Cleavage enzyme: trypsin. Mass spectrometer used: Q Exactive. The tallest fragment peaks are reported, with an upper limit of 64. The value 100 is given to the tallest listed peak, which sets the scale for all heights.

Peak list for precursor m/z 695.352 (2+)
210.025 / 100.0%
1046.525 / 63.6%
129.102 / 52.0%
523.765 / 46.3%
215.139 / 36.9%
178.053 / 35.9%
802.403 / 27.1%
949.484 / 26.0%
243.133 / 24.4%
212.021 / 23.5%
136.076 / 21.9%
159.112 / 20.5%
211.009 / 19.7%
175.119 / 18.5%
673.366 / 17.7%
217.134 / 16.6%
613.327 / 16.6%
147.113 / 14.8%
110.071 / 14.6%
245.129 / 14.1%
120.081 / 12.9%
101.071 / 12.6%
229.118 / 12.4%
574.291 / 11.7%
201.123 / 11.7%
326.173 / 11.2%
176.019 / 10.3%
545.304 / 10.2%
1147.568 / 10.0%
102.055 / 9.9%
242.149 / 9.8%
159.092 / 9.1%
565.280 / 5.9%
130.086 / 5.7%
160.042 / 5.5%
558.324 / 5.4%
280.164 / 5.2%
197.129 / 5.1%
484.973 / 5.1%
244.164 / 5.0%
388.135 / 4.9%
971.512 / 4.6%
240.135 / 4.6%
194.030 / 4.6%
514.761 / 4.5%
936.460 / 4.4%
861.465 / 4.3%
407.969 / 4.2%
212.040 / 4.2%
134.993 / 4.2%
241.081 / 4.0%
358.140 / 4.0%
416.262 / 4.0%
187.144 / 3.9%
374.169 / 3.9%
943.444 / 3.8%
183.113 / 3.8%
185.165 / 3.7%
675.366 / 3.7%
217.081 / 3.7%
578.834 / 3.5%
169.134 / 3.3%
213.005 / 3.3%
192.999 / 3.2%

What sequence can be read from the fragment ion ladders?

From precursor m/z 695.352 and charge 2+, the neutral mass comes to 1388.689 Da.

y fragments, read from the C-terminus, starting with one water and one proton (19.018):
y1 175.119: +156.101 = R
y3 416.262: +241.143 = a gap consistent with L/I + Q
y4 545.304: +129.042 = E
y5 673.366: +128.062 = Q
y6 802.403: +129.037 = E
y7 949.484: +147.081 = F
y8 1046.525: +97.041 = P
y9 1147.568: +101.043 = T
Last y -> MH+ (whole peptide): 242.13 = a gap consistent with E + L/I, or K + N

From these steps alone: [242.13]TPFEQE[241.143]R.

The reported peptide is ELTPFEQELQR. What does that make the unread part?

242.13 Da is EL, whose residues add up to 242.127.
241.143 Da is LQ, whose residues add up to 241.143.
The whole peptide comes to 1388.694 Da, against 1388.689 measured.

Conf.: very high
Peak annotations: {"imm. Q": 101.071, "a1": 102.055, "imm. F": 120.081, "y1": 175.119, "a2": 215.139, "b2": 243.133, "b3-H2O": 326.173, "int. PFE": 374.169, "y3": 416.262, "y8-H2O++": 514.761, "y8++": 523.765, "y4": 545.304, "y9-H2O++": 565.280, "y9++": 574.291, "y5": 673.366, "y6": 802.403, "y7": 949.484, "y8": 1046.525, "y9": 1147.568}